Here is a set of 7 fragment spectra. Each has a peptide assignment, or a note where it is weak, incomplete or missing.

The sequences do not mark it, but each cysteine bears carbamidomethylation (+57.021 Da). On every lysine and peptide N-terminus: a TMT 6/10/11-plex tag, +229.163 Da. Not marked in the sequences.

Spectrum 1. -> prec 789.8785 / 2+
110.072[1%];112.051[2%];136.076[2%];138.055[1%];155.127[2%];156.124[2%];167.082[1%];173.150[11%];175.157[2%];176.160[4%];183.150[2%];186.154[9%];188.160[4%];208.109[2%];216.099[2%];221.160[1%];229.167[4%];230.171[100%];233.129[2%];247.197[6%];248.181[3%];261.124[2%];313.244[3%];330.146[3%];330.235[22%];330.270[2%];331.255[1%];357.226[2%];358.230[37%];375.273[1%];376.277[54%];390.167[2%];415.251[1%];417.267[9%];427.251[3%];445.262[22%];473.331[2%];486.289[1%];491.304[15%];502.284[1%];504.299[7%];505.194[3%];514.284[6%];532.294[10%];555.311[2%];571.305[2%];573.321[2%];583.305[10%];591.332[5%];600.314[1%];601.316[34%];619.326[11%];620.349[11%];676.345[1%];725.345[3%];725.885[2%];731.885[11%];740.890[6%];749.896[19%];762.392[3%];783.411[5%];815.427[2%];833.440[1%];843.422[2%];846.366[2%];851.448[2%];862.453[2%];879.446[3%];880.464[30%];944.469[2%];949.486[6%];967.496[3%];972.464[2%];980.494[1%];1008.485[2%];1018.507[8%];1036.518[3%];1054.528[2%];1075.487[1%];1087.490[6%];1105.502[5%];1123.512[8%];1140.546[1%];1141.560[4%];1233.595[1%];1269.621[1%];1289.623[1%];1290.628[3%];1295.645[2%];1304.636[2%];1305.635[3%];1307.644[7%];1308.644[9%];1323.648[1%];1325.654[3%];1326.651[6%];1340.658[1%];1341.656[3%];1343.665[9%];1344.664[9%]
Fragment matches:
- y1 +K, 376.277
- y2 +D, 491.304
- y3 +E, 620.349
- y4 +Y, 783.411
- y5 +P, 880.464
- b1 +Q, 358.230
- b2 +S, 445.262
- b3 +S, 532.294
- y5-18, 862.453
- y6-98, 949.486
- y7-98, 1036.518
- b2-18, 427.251
- b3-18, 514.284
- b4-98, 601.316
- b8-98, 1105.502
- a1, 330.235
- a2, 417.267
- a3, 504.299
- parent-98^2+, 740.890
- int. PY-28, 233.129
- int. PY, 261.124
- int. PYE, 390.167
- int. PYED, 505.194
- Y immonium, 136.076
- tag ion, 230.171
Matches:
  QSSS(ph)PYEDK (prob. 95%)

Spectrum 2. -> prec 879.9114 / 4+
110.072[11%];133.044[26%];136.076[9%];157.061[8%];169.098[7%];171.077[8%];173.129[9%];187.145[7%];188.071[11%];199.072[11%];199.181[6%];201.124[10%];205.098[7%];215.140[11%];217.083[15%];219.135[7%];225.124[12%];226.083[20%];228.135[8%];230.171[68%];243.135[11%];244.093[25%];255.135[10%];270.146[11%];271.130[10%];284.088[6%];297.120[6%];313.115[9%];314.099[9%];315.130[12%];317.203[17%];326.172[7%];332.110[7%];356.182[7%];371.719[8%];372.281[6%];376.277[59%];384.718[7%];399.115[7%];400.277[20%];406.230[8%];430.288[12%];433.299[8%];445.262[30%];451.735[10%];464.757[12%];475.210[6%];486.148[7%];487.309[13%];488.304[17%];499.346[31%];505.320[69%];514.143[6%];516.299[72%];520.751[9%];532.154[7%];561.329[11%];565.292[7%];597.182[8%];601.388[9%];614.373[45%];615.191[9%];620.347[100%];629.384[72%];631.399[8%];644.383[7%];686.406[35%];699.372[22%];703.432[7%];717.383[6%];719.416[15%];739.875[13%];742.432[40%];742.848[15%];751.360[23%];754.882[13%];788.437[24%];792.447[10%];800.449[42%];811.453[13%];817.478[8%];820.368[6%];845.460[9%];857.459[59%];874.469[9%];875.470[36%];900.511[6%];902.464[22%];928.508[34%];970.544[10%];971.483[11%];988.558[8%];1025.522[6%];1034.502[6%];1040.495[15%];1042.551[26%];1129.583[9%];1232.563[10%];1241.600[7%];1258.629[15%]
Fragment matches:
- y1 +K, 376.277
- y2 +E, 505.320
- y3 +D, 620.347
- y4 +V, 719.416
- b1 +S, 317.203
- b2 +Q, 445.262
- b3 +A, 516.299
- b4 +L, 629.384
- b5 +G, 686.406
- b6 +N, 800.449
- b7 +Q, 928.508
- b8 +N, 1042.551
- b9 +S, 1129.583
- b10 +E, 1258.629
- y2-18, 487.309
- y5-98, 788.437
- y6-98, 875.470
- y7-98, 988.558
- b8-17, 1025.522
- b10-17, 1241.600
- a3, 488.304
- a4, 601.388
- a7, 900.511
- int. LS-28, 173.129
- int. TL-28, 187.145
- int. SE-18, 199.072
- int. LS, 201.124
- int. TL, 215.140
- int. SE, 217.083
- int. LE-18, 225.124
- int. EN-18, 226.083
- int. LE, 243.135
- int. EN, 244.093
- int. NEA-18, 297.120
- int. DDT-18, 314.099
- int. NEA, 315.130
- int. DDT, 332.110
- tag ion, 230.171
Matches:
  SQALGNQNSENEALLEGDDDTLSS(ph)VDEK (prob. 90%)
  SQALGNQNSENEALLEGDDDTLS(ph)SVDEK (prob. 5%)
These differ only in where the modification sits.

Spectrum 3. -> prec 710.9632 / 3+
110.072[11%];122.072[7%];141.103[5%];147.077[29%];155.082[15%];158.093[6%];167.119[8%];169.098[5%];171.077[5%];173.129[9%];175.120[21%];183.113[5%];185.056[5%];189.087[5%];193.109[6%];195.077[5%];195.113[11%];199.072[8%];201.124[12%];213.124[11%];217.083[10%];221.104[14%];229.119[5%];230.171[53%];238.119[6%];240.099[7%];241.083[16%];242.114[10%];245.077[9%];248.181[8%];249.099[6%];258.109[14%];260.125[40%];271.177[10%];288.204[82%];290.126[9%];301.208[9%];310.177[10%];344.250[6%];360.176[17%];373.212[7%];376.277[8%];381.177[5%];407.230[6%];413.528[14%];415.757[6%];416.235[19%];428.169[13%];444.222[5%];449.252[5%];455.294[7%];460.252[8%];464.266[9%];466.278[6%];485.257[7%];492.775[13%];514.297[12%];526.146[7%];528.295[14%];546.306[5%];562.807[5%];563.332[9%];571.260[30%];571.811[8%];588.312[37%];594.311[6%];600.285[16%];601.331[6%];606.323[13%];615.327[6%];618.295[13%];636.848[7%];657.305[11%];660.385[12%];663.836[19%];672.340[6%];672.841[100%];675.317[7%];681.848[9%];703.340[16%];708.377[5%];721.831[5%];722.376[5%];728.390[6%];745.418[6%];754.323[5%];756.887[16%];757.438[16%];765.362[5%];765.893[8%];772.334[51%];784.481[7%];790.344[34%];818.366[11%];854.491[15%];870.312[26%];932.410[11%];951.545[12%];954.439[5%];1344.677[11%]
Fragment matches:
- y1 +R, 175.120
- y2 +L, 288.204
- y4 +GD, 460.252
- y6 +GA, 588.312
- y7 +D, 703.340
- y8 +D, 818.366
- y9 +N, 932.410
- b1 +A, 301.208
- b2 +D, 416.235
- b4 +SD, 618.295
- b5 +G, 675.317
- b6 +D, 790.344
- y1-17, 158.093
- y2-17, 271.177
- b3-18, 485.257
- b4-18, 600.285
- b5-18, 657.305
- b6-18, 772.334
- tag ion, 230.171
Matches:
  ADSDGDLS(ph)ENDDGAGDLR (prob. 65%)
  ADS(ph)DGDLSENDDGAGDLR (prob. 30%)
These differ only in where the modification sits.

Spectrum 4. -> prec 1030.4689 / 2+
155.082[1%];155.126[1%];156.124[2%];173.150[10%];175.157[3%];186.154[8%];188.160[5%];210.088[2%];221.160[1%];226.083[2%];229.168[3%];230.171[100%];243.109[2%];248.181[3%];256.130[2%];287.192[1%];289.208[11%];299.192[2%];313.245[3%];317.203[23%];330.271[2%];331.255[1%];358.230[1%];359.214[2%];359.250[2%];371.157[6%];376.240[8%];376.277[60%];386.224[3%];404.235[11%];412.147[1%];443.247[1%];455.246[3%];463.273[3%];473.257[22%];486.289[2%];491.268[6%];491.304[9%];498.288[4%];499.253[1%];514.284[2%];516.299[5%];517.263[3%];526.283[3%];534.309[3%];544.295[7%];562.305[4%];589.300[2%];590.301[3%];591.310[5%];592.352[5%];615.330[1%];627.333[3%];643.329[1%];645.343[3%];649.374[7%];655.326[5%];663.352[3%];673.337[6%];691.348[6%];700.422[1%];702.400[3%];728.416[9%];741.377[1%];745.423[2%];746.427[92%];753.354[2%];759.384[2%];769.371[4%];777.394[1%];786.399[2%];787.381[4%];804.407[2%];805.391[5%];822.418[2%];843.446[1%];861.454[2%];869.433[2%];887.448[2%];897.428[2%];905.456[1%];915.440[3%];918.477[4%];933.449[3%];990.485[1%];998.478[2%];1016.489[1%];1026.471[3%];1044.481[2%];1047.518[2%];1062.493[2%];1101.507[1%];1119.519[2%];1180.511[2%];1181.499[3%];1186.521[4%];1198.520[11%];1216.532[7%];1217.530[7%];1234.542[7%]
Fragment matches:
- y1 +K, 376.277
- y2 +D, 491.304
- y3 +T, 592.352
- y4 +G, 649.374
- y5 +P, 746.427
- y6 +D, 861.454
- y7 +G, 918.477
- y8 +E, 1047.518
- b1 +S, 317.203
- b2 +S, 404.235
- y1-17, 359.250
- y5-18, 728.416
- y6-18, 843.446
- b2-18, 386.224
- b3-98, 473.257
- b4-98, 544.295
- b5-98, 673.337
- b6-98, 787.381
- b7-98, 915.440
- b8-98, 1044.481
- b9-98, 1101.507
- b10-98, 1216.532
- a1, 289.208
- a2, 376.240
- int. PG, 155.082
- int. NQ, 243.109
- int. PGT, 256.130
- int. DPGT, 371.157
- tag ion, 230.171
- b10-98 iso1, 1217.530
Matches:
  SSS(ph)AENQEGDPGTDK (prob. 95%)

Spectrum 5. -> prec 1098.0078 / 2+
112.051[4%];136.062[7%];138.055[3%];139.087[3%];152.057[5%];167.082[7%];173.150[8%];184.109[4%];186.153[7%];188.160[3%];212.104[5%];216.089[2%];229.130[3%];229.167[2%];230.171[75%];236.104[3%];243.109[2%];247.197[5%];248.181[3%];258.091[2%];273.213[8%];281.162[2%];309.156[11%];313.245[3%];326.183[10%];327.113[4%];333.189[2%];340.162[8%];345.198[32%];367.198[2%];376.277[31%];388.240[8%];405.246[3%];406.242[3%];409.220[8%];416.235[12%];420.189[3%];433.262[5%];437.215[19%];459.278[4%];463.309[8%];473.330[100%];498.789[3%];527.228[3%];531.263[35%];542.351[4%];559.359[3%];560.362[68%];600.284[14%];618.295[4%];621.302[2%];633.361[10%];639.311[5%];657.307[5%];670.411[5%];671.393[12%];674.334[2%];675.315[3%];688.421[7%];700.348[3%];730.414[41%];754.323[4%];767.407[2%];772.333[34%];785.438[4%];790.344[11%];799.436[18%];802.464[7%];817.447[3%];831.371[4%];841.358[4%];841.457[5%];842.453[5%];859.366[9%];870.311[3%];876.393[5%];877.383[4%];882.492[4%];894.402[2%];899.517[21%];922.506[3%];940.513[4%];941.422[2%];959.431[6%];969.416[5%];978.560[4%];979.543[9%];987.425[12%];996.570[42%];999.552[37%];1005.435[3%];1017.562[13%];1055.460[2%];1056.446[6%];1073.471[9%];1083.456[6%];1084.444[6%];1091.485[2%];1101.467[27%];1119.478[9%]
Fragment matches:
- y1 +K, 376.277
- y2 +S, 463.309
- y3 +P, 560.362
- y4 +Q, 688.421
- y5 +N, 802.464
- y6 +P, 899.517
- y7 +P, 996.570
- b1 +D, 345.198
- b2 +A, 416.235
- b3 +D, 531.263
- b4 +S, 618.295
- b5 +G, 675.315
- b6 +D, 790.344
- y3-18, 542.351
- y4-18, 670.411
- y4-17, 671.393
- y5-17, 785.438
- y6-17, 882.492
- y7-18, 978.560
- y7-17, 979.543
- b4-18, 600.284
- b5-18, 657.307
- b6-18, 772.333
- b7-98, 859.366
- b8-98, 987.425
- b9-98, 1101.467
- a2, 388.240
- int. NP-28, 184.109
- int. NP, 212.104
- int. QN, 243.109
- int. NPP, 309.156
- int. QNP, 340.162
- int. QNPP, 437.215
- int. PPNQPS, 621.302
- tag ion, 230.171
Matches:
  DADSGDS(ph)QNPPNQPSK (prob. 85%)
  DADS(ph)GDSQNPPNQPSK (prob. 10%)
These differ only in where the modification sits.

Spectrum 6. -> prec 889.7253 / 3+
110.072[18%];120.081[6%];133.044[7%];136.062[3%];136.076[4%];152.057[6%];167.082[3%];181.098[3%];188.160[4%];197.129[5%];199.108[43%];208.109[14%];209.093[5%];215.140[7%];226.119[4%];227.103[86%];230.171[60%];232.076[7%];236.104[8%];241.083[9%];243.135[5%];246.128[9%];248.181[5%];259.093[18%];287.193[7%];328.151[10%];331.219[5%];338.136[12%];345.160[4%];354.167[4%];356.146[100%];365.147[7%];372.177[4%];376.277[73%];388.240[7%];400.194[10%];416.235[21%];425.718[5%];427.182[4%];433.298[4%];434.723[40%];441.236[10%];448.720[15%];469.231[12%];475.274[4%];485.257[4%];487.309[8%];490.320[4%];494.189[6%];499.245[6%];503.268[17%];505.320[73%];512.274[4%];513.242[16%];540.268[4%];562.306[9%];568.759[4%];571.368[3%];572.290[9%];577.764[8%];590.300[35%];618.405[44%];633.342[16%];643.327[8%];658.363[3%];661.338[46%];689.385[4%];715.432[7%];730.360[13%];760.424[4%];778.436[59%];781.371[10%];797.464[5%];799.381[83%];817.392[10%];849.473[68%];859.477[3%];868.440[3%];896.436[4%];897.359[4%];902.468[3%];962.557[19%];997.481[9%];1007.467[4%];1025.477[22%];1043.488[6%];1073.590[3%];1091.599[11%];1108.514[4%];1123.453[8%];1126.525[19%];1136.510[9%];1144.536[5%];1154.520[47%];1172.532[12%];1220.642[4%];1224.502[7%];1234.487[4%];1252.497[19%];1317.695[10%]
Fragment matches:
- y1 +K, 376.277
- y2 +E, 505.320
- y3 +L, 618.405
- y4 +C, 778.436
- y5 +A, 849.473
- y6 +I, 962.557
- y7 +E, 1091.599
- y8 +E, 1220.642
- y9 +P, 1317.695
- b1 +G, 287.193
- b2 +E, 416.235
- b3 +S, 503.268
- b4 +S, 590.300
- b5 +A, 661.338
- y2-18, 487.309
- y4-18, 760.424
- y7-18, 1073.590
- b3-18, 485.257
- b4-18, 572.290
- b5-18, 643.327
- b6-98, 730.360
- b7-98, 897.359
- b9-98, 1123.453
- b10-98, 1252.497
- a2, 388.240
- a3, 475.274
- a4, 562.306
- a5, 633.342
- int. PEE-18, 338.136
- int. IAC, 345.160
- int. EEI-18, 354.167
- int. PEE, 356.146
- int. EEI, 372.177
- int. PEEI, 469.231
- int. PEEIA, 540.268
- C(cam) immonium, 133.044
- tag ion, 230.171
Matches:
  GESSAS(ph)S(ph)PEEPEEIACLEK (prob. 99%)

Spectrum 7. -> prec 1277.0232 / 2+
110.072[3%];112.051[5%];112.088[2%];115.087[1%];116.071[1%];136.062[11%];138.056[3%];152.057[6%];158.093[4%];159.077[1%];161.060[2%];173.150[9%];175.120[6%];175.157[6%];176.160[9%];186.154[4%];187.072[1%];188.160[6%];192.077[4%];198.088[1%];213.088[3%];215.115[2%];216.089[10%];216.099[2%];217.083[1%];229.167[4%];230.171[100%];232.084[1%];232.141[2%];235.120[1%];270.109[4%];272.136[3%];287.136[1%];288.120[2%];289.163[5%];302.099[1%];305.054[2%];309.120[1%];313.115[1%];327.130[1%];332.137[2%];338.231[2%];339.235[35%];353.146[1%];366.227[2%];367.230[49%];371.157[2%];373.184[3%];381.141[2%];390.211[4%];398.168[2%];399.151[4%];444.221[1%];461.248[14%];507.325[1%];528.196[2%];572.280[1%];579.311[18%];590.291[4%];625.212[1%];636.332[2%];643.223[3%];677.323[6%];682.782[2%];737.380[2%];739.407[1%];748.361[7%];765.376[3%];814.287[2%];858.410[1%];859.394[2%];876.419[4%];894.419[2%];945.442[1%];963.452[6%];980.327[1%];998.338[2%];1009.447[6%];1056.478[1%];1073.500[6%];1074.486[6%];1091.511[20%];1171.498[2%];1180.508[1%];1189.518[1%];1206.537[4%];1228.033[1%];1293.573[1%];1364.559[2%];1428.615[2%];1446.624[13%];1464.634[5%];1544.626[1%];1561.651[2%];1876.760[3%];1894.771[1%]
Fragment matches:
- y1 +R, 175.120
- y2 +G, 232.141
- y3 +G, 289.163
- y4 +T, 390.211
- y5 +A, 461.248
- y6 +E, 590.291
- y7 +S, 677.323
- y8 +A, 748.361
- y9 +Q, 876.419
- y10 +S, 963.452
- y11 +Q, 1091.511
- y12 +D, 1206.537
- b1 +H, 367.230
- b3 +PD, 579.311
- b4 +G, 636.332
- b5 +E, 765.376
- b6 +E, 894.419
- b7 +D, 1009.447
- b9 +GN, 1180.508
- y1-17, 158.093
- y2-17, 215.115
- y3-17, 272.136
- y4-17, 373.184
- y5-17, 444.221
- y6-18, 572.280
- y9-18, 858.410
- y9-17, 859.394
- y10-18, 945.442
- y11-18, 1073.500
- y11-17, 1074.486
- y12-17, 1189.518
- y15-98, 1446.624
- y16-98, 1561.651
- b11-98, 1364.559
- b11-98^2+, 682.782
- a1, 339.235
- a5, 737.380
- parent-98^2+, 1228.033
- int. AS, 159.077
- int. GE, 187.072
- int. QS-18, 198.088
- int. PD, 213.088
- int. QS, 216.099
- int. SE, 217.083
- int. PDG, 270.109
- int. SQA, 287.136
- int. ASE, 288.120
- int. DGE, 302.099
- int. PDGE, 399.151
- int. PDGEE, 528.196
- int. PDGEED, 643.223
- H immonium, 110.072
- R-17 immonium, 112.088
- tag ion, 230.171
Matches:
  HPDGEEDGNS(ph)DQSQASEATGGR (prob. 99%)

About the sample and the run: Sample: Mus musculus.